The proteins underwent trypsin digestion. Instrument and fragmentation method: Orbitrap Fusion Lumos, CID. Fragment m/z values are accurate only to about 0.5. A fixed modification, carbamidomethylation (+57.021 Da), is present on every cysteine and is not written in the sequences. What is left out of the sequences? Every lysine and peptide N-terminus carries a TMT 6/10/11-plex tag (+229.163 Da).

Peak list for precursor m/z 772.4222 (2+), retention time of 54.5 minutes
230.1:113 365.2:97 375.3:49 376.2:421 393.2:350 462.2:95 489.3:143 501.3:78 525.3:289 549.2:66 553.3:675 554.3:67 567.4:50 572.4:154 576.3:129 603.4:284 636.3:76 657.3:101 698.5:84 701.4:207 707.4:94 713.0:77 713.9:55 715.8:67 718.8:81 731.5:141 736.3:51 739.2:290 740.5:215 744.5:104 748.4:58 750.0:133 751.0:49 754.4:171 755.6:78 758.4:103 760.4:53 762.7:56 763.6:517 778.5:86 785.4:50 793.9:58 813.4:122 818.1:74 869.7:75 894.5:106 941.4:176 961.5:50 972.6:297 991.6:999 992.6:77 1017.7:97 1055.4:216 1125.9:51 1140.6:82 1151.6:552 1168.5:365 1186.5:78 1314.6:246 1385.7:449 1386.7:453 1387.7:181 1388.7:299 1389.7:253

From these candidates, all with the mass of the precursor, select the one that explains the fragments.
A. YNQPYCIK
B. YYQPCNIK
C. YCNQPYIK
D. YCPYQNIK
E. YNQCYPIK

The answer is D. The b and y ions that match come to 7 for A, 10 for B, 10 for C, 14 for D and 8 for E.

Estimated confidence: 99%
Fragment annotation:
a1	365.2
y1	376.2
b1	393.2
y2	489.3
a2	525.3
b2	553.3
b2 M+1	554.3
y7(2+)	576.3
y3	603.4
y4	731.5
prec-H2O(2+)	763.6
a4	785.4
b4	813.4
y5	894.5
b5	941.4
y6	991.6
y6 M+1	992.6
b6	1055.4
a7	1140.6
y7	1151.6
b7	1168.5